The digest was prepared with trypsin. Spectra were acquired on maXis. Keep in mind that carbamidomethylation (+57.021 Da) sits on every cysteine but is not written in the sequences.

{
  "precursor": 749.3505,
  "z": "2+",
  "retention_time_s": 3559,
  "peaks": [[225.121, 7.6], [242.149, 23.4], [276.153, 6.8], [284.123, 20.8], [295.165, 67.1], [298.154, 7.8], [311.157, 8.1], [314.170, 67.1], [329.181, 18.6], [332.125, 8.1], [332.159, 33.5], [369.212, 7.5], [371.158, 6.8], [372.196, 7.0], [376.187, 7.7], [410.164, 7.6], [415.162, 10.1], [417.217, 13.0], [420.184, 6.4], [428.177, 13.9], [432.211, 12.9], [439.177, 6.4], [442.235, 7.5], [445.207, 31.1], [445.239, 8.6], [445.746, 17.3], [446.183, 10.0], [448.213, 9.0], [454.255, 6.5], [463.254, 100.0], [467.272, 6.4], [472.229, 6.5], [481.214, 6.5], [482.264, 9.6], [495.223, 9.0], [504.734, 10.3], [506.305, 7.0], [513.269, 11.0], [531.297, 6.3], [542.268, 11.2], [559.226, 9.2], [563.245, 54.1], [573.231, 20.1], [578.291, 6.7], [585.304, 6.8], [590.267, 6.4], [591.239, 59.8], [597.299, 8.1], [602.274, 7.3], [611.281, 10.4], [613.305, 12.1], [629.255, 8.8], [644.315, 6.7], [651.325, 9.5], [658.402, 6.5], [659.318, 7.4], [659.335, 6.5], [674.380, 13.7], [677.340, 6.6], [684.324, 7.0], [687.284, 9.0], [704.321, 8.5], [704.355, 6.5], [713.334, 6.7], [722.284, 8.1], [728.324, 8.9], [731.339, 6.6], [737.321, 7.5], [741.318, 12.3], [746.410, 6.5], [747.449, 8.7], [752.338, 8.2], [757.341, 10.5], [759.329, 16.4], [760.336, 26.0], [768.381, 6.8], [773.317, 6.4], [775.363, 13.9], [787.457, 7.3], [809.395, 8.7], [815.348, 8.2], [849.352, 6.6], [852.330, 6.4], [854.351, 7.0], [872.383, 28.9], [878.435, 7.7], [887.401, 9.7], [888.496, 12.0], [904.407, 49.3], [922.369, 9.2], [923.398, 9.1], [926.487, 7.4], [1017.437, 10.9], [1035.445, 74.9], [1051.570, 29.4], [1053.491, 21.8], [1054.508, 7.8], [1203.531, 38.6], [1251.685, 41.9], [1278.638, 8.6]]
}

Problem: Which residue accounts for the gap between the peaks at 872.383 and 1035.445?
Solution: The distance between the peaks is 163.062, which fits the residue mass of tyrosine (Y), 163.063.

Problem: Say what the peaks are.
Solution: 295.17 [y2], 463.25 [y4], 1053.49 [y10], 314.17 [b3], 445.21 [b4], 542.27 [b5], 613.31 [b6], 728.32 [b7], 815.35 [b8], 872.38 [b9], 1035.45 [b10], 1203.53 [b12], 1017.44 [b10-H2O], 417.22 [a4], 585.30 [a6], 284.12 [internal-PAD], 332.13 [internal-AEM], 332.16 [internal-YPA], 371.16 [internal-PADS], 415.16 [internal-MPAD], 428.18 [internal-PADSG], 495.22 [internal-YPAY], 591.24 [internal-PADSGY]

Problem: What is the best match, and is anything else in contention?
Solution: LAEMPADSGYPAYL
Match probability: 99%

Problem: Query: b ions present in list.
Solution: b3, b4, b5, b6, b7, b8, b9, b10 and b12.

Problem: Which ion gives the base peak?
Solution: At m/z 463.254: y4, corresponding to the last 4 residues (PAYL), charge 1+.